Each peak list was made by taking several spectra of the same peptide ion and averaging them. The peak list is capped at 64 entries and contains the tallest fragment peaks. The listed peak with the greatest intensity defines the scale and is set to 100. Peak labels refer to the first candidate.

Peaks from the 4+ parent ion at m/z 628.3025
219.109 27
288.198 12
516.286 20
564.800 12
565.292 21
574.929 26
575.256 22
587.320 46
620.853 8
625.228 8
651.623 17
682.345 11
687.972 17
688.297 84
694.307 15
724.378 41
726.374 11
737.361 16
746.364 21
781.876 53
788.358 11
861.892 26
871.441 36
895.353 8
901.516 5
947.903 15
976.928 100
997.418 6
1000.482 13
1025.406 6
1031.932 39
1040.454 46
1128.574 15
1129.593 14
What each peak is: 288.198 (y2 +IR), 516.286 (y4 +NN), 587.320 (y5 +A), 724.378 (y6 +H), 871.441 (y7 +F), 1000.482 (y8 +E), 1128.574 (y9 +K), 564.800 (y9^2+), 746.364 (y12^2+ +ESF), 781.876 (y13^2+ +A), 861.892 (y14^2+ +C[+57.0215]), 574.929 (y14^3+), 947.903 (y16^2+ +GD), 1040.454 (y18^2+ +QG), 219.109 (b2 +AF), 737.361 (y12-H2O^2+), 1031.932 (y18-NH3^2+), 575.256 (y14^3+ isotope), 1129.593 (y9 isotope)
Proposed peptide: AFVLQGGDC[+57.0215]AESFKEFHANNIR, confident
Molecular formula: C110H164N32O34S
Intensity explained: 60%
Bond coverage: 13 of 21
Order not fixed by the main ion series: A1-F2, V3-L4, Q5-G6, G7-D8, E11-F13, I21-R22

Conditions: The sample material stems from Zea mays. Precursors were fragmented using CID.